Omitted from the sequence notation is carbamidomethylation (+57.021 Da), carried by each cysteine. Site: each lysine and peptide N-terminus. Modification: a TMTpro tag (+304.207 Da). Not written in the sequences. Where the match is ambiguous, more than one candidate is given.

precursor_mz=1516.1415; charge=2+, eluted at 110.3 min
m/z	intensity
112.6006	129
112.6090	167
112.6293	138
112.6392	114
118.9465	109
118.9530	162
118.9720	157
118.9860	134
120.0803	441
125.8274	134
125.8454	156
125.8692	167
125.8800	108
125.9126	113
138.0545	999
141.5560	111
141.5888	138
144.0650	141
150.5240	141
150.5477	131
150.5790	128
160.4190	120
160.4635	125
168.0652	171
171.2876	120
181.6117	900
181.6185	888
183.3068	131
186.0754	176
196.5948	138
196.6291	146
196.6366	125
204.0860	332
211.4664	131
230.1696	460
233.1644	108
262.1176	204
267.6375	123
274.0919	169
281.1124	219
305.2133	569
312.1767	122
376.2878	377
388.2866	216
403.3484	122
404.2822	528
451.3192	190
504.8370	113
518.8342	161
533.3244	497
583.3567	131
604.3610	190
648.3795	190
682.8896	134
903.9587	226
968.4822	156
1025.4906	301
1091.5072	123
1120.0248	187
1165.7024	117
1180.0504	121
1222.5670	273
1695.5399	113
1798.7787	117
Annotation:
- 281.11: y2 +FD
- 404.28: b1 +V
- 533.32: b2 +E
- 604.36: b3 +A
- 1165.70: b5 +KE
- 376.29: a1
- 120.08: immonium F
- 305.21: intact tag
Shortlist:
- VEAKEES[+79.9663]EES[+79.9663]DEDMGFGLFD, probability 0.90
Elemental formula: C111[13C]14H191N23[15N]4O53P2S; Theoretical neutral mass: 3030.2628 Da; Precursor error: +1.9 ppm; Explained intensity: 21%; Cleavages seen: 5 of 19; Measured neutral mass: 3030.268 Da; Stretches of unproven order: K4-E5, E6-L18, F19-D20

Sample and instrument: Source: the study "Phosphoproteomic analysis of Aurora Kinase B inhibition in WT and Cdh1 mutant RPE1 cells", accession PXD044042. Material from Homo sapiens was analysed. Sample conditions: strain: RPE1; material: cells; tmt mix: wild type and Cdh1 mutant, barasertib and untreated. The sample was digested using trypsin. Fragmentation by HCD; spectra measured on Orbitrap Eclipse.